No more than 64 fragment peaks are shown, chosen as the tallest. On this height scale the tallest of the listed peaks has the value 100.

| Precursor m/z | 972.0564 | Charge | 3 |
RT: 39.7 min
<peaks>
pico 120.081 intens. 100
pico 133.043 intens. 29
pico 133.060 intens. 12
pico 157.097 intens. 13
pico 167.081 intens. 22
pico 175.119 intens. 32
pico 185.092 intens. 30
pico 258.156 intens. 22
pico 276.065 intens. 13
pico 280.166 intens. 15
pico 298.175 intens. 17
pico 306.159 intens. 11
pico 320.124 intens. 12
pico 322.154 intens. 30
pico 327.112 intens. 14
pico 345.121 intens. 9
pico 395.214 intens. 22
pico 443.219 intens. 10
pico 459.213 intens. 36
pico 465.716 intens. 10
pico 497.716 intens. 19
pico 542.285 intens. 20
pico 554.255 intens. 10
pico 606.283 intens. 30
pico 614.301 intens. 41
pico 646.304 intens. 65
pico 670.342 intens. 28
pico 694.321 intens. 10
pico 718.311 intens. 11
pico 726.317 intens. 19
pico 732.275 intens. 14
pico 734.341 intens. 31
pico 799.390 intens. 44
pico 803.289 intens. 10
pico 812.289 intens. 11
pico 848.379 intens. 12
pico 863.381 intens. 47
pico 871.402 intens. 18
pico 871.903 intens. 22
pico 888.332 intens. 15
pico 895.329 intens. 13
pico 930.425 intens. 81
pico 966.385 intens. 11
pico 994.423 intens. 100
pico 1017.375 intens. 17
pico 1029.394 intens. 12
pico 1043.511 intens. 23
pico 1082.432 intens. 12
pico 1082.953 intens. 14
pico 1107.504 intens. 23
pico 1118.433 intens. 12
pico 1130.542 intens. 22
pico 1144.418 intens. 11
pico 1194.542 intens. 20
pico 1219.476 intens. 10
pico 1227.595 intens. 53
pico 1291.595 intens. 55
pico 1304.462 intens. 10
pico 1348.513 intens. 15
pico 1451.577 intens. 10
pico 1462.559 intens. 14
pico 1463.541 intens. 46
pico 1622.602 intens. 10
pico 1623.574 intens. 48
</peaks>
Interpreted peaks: imm(F) (120.081), imm(C(cam)) (133.043), internal PS-CO (157.097), internal PS-H2O (167.081), y1 (175.119), internal PS (185.092), y2-CH4SO (258.156), internal DC[Carbamidomethyl] (276.065), internal PSI-H2O (280.166), internal PSI (298.175), b3 (320.124), y2 (322.154), internal C[Carbamidomethyl]PS-H2O (327.112), internal C[Carbamidomethyl]PS (345.121), y3-CH4SO (395.214), y3 (459.213), y7-CH4SO(2+) (465.716), y7(2+) (497.716), y4-CH4SO (542.285), y8(2+) (554.255), y4 (606.283), y10-CH4SO(2+) (614.301), y10(2+) (646.304), y5-CH4SO (670.342), y11-CH4SO(2+) (694.321), y11(2+) (726.317), b13(2+) (732.275), y5 (734.341), y6-CH4SO (799.390), b14-H2O(2+) (803.289), b14(2+) (812.289), y6 (863.381), b8 (888.332), b16-H2O(2+) (895.329), y7-CH4SO (930.425), precursor-NH3(3+) (966.385), y7 (994.423), b9 (1017.375), y8-CH4SO (1043.511), y8 (1107.504), b10 (1118.433), y9-CH4SO (1130.542), y9 (1194.542), b11 (1219.476), y10-CH4SO (1227.595), y10 (1291.595), b12 (1348.513), b13 (1463.541), b14 (1623.574)
Candidate: GDFN[Deamidated]GQMHETTEDC[Carbamidomethyl]PSIMEQFHM[Oxidation]R - 70%; GDFN[Deamidated]GQMHETTEDC[Carbamidomethyl]PSIMEQFH[Oxidation]MR - 10%; GDFNGQ[Deamidated]MHETTEDC[Carbamidomethyl]PSIMEQFHM[Oxidation]R - 5%
Protein match: Gamma-crystallin S (CRYGS, P06504)
Protein's organism: Bos taurus
Neutral mass: 2913.147 Da

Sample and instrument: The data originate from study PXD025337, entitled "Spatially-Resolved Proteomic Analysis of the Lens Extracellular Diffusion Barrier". Species: Bos taurus. The sample: material: lens cortex (laser capture microdissected). The proteins were cleaved with trypsin. Fragmentation by HCD; spectra measured on Q Exactive Plus.